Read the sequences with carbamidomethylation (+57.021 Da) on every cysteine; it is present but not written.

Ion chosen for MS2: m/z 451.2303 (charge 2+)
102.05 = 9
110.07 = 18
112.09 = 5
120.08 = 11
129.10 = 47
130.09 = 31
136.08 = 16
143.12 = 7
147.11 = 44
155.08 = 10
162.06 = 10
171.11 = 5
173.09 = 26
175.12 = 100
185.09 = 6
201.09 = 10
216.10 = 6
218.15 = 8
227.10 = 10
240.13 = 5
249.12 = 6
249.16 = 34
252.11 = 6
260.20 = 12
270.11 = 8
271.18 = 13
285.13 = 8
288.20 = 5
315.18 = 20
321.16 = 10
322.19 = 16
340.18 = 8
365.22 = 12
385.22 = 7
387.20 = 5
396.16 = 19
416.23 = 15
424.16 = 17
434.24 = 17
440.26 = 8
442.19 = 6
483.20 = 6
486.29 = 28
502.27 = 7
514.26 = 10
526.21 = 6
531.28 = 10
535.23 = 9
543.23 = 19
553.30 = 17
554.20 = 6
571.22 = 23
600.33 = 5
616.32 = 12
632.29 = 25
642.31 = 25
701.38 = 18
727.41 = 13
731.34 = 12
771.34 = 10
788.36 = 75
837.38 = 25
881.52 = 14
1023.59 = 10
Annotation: 147.11 y1 +K, 218.15 y2 +A, 365.22 y3 +F, 502.27 y4 +H, 616.32 y5 +N, 731.34 y6 +D, 788.36 y7 +G, 171.11 b2 +LG, 129.10 y1-H2O, 130.09 y1-NH3, 771.34 y7-NH3, 143.12 a2, 424.16 internal GDNH, 110.07 imm H, 120.08 imm F
Match: LGDNHFAK - almost certain, 99%
Mods: none | Calculated mass: 900.4454 Da | Error: +0.8 ppm | Intensity explained: 31% | Cleavages seen: 7 of 7 | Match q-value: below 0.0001 | Neutral mass: 900.446 Da

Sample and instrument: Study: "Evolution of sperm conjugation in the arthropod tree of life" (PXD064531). Recorded for this sample: organism: Cuerna striata; material: spermatostyles (pooled from several males); extract: SDS-PAGE gel slice, in-gel tryptic digest; fraction: gel slice 4. The protease used was trypsin. The instrument was Orbitrap Fusion Lumos.